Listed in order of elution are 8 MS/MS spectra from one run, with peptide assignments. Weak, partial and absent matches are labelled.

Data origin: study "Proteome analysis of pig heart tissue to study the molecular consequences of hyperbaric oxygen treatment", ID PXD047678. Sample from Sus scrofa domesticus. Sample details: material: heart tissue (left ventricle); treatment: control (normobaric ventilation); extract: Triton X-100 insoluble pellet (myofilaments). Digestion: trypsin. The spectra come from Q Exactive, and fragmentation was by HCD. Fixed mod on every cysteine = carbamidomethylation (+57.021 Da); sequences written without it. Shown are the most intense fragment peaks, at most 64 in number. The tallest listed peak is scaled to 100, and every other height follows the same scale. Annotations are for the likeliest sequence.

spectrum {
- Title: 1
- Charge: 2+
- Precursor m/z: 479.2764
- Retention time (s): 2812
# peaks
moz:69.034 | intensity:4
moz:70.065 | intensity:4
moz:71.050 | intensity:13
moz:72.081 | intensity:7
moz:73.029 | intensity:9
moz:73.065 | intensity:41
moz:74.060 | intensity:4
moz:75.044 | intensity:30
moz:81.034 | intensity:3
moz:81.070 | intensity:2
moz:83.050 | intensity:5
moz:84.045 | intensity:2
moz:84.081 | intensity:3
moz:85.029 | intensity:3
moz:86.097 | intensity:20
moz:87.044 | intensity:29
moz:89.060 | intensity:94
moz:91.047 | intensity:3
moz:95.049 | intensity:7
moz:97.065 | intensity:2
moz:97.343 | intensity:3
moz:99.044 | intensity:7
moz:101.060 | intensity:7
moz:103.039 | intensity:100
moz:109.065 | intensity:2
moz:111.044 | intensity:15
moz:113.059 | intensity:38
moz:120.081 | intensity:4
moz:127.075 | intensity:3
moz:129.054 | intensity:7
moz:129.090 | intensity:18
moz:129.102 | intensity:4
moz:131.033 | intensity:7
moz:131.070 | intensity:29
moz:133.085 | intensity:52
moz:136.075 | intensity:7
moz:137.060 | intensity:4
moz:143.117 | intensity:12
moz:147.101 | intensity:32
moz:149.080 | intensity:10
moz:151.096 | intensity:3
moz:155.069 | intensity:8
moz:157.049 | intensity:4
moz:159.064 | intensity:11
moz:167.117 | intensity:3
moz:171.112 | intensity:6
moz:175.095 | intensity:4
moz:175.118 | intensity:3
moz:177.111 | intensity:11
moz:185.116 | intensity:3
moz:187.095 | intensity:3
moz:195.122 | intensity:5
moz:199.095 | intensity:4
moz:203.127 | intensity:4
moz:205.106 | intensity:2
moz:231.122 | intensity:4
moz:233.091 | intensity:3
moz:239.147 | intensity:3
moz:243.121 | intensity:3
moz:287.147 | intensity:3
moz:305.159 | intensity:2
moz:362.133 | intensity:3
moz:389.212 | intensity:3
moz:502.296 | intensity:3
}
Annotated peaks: no ion series assigned
Ranked matches: none found

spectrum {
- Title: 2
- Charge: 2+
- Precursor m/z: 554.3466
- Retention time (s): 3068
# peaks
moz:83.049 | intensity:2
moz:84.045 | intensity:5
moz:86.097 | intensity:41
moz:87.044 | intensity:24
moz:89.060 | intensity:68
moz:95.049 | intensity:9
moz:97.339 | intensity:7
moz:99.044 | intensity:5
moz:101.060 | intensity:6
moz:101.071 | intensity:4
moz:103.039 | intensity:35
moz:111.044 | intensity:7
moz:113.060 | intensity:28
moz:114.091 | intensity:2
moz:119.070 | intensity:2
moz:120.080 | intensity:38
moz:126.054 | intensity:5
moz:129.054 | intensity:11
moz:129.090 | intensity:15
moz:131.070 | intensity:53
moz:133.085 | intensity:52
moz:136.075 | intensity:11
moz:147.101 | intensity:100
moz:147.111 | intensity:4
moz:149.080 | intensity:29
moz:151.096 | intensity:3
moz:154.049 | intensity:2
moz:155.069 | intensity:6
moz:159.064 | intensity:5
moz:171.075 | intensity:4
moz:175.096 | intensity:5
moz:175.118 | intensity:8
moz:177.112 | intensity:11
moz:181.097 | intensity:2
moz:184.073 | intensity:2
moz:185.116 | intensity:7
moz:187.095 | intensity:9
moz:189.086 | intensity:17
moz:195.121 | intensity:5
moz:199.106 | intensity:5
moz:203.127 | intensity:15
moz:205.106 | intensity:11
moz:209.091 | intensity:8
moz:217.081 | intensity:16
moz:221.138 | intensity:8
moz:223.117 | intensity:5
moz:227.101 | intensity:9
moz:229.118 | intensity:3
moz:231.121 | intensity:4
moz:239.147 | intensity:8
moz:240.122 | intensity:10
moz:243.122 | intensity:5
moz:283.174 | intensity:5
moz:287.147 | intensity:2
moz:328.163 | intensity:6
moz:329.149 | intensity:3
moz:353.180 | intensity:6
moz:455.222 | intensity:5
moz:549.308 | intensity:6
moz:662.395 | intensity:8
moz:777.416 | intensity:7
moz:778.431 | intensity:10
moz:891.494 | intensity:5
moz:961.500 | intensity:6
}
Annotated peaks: no ion series assigned
Ranked matches: none found

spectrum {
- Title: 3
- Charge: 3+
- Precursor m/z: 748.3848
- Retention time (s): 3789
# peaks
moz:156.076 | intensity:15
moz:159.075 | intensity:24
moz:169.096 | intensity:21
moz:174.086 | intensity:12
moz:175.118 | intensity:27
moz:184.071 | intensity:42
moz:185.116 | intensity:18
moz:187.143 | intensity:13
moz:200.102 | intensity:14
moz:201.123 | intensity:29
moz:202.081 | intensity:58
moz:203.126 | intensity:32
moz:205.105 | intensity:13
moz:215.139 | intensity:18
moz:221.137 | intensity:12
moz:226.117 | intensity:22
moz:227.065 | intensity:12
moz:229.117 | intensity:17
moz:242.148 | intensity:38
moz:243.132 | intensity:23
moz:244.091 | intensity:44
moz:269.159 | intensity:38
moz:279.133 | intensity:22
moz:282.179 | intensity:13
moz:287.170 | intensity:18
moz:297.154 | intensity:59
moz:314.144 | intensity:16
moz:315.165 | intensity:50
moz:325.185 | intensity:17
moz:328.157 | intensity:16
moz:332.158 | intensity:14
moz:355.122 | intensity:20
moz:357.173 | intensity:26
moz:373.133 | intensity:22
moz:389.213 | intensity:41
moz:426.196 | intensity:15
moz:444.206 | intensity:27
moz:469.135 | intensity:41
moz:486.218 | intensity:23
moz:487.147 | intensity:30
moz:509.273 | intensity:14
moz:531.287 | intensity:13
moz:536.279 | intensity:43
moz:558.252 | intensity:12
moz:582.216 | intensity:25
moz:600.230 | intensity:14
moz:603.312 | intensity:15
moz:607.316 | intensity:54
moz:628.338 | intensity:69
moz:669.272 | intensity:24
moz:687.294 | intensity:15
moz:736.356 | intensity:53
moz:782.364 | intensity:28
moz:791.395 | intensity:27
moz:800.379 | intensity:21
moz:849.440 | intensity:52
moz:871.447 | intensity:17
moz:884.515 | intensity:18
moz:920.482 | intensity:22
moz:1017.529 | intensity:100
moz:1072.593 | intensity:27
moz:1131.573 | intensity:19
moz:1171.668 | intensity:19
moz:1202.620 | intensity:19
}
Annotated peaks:
y1 175.118
b2 229.117
b3 357.173
b4 486.218
b7 800.379
b7-H2O 782.364
a2 201.123
Ranked matches:
1) DIQELNSSLHQADLIDIYR [30%]

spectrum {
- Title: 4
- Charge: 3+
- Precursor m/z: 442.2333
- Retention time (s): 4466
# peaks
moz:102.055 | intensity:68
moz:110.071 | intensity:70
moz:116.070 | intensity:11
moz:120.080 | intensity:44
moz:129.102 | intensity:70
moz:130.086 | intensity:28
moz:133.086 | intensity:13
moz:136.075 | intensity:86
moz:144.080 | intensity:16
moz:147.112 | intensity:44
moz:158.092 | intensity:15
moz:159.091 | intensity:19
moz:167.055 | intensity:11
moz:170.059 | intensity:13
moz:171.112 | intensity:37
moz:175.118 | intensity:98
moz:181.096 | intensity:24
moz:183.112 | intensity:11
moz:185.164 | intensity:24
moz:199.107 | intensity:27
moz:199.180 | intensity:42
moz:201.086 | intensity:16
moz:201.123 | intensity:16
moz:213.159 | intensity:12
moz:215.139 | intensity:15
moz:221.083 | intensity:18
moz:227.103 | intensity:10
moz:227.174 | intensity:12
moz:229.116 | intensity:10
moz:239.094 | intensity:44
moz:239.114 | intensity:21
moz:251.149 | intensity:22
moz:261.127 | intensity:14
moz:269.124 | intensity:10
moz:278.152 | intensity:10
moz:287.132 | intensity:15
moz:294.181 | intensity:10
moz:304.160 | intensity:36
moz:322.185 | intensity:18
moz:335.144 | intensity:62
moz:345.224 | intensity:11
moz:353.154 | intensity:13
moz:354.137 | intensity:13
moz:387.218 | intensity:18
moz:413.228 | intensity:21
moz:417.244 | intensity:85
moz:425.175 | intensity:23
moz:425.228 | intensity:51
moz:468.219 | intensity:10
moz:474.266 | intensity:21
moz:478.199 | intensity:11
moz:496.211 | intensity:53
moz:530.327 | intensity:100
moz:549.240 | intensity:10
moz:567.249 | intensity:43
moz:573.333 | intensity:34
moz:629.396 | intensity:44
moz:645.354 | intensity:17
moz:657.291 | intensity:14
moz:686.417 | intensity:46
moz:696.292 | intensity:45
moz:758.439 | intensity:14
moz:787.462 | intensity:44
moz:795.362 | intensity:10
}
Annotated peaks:
y1 175.118
y2 304.160
y3 417.244
y4 530.327
y5 629.396
y6 758.439
b2 239.114
b3 354.137
b4 425.175
b5 496.211
b6 567.249
b7 696.292
b8 795.362
y1-NH3 158.092
y2-NH3 287.132
b5-H2O 478.199
b6-H2O 549.240
a5 468.219
Imm-E 102.055
Imm-H 110.071
Ranked matches:
1) HTDAAAEVLLER [99%]
Theoretical neutral mass: 1323.6783 Da
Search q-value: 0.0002
From protein: 3-hydroxyisobutyryl-CoA hydrolase (HIBCH, A0A287BBF3)
Residues: 31-42
Protein's organism: Sus scrofa

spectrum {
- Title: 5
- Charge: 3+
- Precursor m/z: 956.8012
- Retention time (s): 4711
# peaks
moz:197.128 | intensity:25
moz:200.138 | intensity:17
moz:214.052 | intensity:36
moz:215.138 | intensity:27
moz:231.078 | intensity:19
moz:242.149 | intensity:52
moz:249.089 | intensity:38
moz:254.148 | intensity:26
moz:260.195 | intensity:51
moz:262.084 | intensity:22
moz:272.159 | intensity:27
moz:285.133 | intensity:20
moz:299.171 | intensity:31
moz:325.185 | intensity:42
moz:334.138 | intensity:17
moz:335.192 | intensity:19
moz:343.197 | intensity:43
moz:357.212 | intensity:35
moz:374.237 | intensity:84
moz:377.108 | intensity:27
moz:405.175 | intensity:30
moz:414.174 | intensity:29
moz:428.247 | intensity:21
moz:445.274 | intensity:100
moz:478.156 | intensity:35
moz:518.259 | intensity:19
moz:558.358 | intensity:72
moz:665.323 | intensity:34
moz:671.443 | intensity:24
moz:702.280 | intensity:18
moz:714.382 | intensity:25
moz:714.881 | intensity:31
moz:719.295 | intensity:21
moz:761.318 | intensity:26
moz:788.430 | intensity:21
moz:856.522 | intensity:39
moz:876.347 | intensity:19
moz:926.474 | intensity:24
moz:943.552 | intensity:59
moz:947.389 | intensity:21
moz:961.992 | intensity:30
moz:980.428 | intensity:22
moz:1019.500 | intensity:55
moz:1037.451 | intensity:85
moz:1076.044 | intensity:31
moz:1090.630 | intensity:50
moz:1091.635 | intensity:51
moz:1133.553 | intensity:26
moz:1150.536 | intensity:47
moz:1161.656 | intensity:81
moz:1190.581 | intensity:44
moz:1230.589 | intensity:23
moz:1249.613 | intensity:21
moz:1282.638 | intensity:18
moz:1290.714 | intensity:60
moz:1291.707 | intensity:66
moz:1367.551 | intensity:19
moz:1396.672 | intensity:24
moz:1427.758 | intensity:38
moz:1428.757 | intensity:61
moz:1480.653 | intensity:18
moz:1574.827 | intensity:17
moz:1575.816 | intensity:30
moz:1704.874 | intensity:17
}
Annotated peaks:
y2 260.195
y3 374.237
y4 445.274
y5 558.358
y6 671.443
y8 856.522
y9 943.552
y10 1090.630
y11 1161.656
y13 1427.758
y13²⁺ 714.382
y14 1574.827
b3 242.149
b4 343.197
b7 719.295
y3-NH3 357.212
y4-NH3 428.247
b4-H2O 325.185
LT-H2O internal 197.128
LT internal 215.138
TM[+15.9949]-H2O internal 231.078
TM[+15.9949] internal 249.089
GLT-H2O internal 254.148
M[+15.9949]N internal 262.084
GLT internal 272.159
FH internal 285.133
GQI internal 299.171
DAF internal 334.138
M[+15.9949]ND internal 377.108
EFH internal 414.174
TM[+15.9949]ND internal 478.156
y13²⁺ M+1 714.881
y10 M+1 1091.635
y13 M+1 1428.757
Ranked matches:
1) AGLTM[+15.9949]NDIDAFEFHEAFSGQILANLK [99%]
Theoretical neutral mass: 2867.3800 Da
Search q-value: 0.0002

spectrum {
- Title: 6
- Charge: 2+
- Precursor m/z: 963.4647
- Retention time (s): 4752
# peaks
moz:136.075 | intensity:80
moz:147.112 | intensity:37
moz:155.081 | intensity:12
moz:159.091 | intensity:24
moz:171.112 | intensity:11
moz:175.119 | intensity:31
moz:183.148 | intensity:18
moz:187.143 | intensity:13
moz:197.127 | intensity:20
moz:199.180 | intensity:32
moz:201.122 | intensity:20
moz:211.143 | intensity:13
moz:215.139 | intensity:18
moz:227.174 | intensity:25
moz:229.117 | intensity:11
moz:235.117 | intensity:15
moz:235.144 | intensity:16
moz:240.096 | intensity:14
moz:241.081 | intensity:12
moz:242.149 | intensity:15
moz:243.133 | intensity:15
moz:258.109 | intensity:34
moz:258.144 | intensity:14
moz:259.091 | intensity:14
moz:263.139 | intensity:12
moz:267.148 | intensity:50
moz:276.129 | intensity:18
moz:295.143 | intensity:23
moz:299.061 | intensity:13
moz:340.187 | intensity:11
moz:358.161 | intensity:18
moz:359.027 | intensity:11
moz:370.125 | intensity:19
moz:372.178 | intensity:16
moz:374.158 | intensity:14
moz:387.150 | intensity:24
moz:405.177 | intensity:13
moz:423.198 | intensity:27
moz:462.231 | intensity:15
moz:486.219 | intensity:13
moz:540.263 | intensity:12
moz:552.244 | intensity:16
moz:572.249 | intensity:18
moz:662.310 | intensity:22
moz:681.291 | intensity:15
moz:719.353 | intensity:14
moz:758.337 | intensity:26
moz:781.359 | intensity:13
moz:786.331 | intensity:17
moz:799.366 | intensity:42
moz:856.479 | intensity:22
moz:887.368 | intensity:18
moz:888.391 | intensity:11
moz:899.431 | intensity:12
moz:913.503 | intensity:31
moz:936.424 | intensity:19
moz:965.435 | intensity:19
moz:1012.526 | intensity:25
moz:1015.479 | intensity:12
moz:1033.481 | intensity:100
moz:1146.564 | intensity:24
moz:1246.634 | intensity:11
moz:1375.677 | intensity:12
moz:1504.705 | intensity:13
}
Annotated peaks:
y1 147.112
y3 462.231
y5 662.310
y6 799.366
y7 936.424
y8 1033.481
y9 1146.564
b2 295.143
b3 423.198
b4 552.244
b5 681.291
y2-H2O 258.144
y6-H2O 781.359
y8-H2O 1015.479
a2 267.148
EEV internal 358.161
PHH internal 372.178
QEE internal 387.150
FQE internal 405.177
QEEV internal 486.219
PHHAEW internal 758.337
Imm-W 159.091
Ranked matches:
1) FFQEEVIPHHAEWEK [99%]
Theoretical neutral mass: 1924.9108 Da
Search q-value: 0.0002

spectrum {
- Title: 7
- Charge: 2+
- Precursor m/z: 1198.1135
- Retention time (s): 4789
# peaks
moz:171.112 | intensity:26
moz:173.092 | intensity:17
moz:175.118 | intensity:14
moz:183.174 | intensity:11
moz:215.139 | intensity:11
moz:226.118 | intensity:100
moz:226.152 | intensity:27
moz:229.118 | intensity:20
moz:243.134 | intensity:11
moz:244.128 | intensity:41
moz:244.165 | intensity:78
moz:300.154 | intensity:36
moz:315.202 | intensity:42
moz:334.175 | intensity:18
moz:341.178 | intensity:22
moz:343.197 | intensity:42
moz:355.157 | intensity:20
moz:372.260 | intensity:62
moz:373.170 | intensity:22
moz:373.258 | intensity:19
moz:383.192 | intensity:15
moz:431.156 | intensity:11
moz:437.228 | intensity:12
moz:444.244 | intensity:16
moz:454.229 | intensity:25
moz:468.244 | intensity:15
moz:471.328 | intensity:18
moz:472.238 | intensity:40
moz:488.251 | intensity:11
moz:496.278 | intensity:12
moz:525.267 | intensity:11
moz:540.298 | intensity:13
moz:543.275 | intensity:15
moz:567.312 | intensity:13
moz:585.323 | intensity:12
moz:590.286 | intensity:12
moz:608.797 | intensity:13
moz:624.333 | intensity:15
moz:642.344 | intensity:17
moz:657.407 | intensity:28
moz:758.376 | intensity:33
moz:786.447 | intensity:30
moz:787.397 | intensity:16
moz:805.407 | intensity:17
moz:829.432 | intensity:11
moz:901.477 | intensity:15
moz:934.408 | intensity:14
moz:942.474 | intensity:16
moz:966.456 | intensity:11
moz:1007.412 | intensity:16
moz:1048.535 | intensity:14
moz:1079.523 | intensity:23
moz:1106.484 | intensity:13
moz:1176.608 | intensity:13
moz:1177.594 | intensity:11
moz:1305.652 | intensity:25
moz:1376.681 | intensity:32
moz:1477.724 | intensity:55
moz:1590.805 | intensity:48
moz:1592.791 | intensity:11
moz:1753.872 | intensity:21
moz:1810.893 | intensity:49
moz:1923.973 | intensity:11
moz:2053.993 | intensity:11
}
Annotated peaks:
y2 244.165
y3 372.260
y4 471.328
y5 657.407
y6 786.447
y7 901.477
y8 1048.535
y9 1176.608
y10 1305.652
y11 1376.681
y12 1477.724
y13 1590.805
y14 1753.872
y15 1810.893
y16 1923.973
b2 173.092
b3 244.128
b4 343.197
b5 472.238
b6 585.323
b7 642.344
b8 805.407
y2-H2O 226.152
b3-H2O 226.118
b5-H2O 454.229
b6-H2O 567.312
b7-H2O 624.333
b8-H2O 787.397
a4 315.202
a5 444.244
AV internal 171.112
LT internal 215.139
VE internal 229.118
EL internal 243.134
AVE internal 300.154
LGY internal 334.175
DEW internal 431.156
Ranked matches:
1) ATAVELGYLTAEQFDEWVKPK [99%]
Theoretical neutral mass: 2394.2107 Da
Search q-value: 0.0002

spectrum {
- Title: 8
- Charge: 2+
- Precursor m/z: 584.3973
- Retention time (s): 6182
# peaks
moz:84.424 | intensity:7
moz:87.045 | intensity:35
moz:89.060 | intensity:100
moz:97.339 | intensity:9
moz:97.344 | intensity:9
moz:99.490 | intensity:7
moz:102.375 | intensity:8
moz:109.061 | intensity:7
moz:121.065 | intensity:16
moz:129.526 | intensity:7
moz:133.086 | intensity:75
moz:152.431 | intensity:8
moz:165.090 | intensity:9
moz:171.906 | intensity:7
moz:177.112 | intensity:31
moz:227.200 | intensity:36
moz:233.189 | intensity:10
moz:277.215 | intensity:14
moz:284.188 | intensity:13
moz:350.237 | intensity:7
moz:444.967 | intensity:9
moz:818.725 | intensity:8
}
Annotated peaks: no ion series assigned
Ranked matches: no confident match